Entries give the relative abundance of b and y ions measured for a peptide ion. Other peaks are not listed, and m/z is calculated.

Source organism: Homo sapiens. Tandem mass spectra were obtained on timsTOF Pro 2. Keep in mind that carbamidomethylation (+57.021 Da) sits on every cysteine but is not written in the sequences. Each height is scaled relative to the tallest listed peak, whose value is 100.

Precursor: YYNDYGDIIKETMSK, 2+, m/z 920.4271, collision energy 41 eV
234.145	74	y2
327.134	100	b2
441.177	39	b3
556.204	74	b4
719.267	75	b5
723.371	84	y6
776.289	76	b6
836.455	17	y7
891.316	52	b7
949.539	34	y8
1064.566	46	y9
1121.587	36	y10
1284.650	18	y11
1475.669	58	b12
1513.720	59	y13

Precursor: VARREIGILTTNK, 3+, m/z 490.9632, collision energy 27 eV
362.203	23	y3
448.277	34	b8 2+
463.251	30	y4
504.819	53	b9 2+
555.343	100	b10 2+
576.335	21	y5
605.867	45	b11 2+
662.888	90	b12 2+
689.419	23	y6
782.463	23	b7
859.525	18	y8
895.547	7	b8

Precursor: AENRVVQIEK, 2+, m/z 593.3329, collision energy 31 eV
389.239	56	y3
471.231	12	b4
616.366	53	y5
669.368	100	b6
797.426	59	b7
910.510	27	b8
1039.553	31	b9

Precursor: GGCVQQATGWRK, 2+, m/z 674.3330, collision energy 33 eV
275.081	87	b3
374.149	57	b4
546.315	70	y4
647.362	59	y5
718.399	70	y6
802.351	78	b8
846.458	100	y7
859.373	76	b9
974.517	67	y8

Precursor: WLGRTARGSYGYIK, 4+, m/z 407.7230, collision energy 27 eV
260.197	79	y2
365.692	84	y6 2+
423.260	70	y3
480.282	29	y4
493.270	100	b9 2+
558.296	73	y10 2+
603.312	38	b11 2+
643.345	61	y5
684.844	98	b12 2+
787.398	54	y7
1014.537	38	y9

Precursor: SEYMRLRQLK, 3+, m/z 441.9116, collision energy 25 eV
407.275	17	y6 2+
468.740	19	b7 2+
472.795	15	y7 2+
532.769	34	b8 2+
544.357	21	y4
554.326	100	y8 2+
589.311	33	b9 2+
618.848	67	y9 2+
657.441	15	y5
813.542	10	y6
936.472	13	b7

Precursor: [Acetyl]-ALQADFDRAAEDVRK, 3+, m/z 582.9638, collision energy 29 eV
227.139	7	b2
355.198	8	b3
402.282	18	y3
426.235	7	b4
472.767	8	y8 2+
515.751	8	b9 2+
517.309	11	y4
530.281	10	y9 2+
541.262	6	b5
603.815	23	y10 2+
646.352	9	y5
661.328	27	y11 2+
688.330	6	b6
696.847	100	y12 2+
717.389	7	y6
760.876	62	y13 2+
788.426	6	y7
800.889	6	b14 2+
817.418	8	y14 2+
1030.495	3	b9

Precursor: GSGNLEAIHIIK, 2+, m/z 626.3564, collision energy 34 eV
260.197	16	y2
316.125	17	b4
373.281	20	y3
429.209	25	b5
510.340	54	y4
558.252	15	b6
623.424	12	y5
629.289	15	b7
694.461	100	y6
742.373	12	b8
823.504	82	y7
879.432	19	b9
936.588	41	y8
992.516	24	b10
1050.631	10	y9
1105.600	26	b11
1107.652	8	y10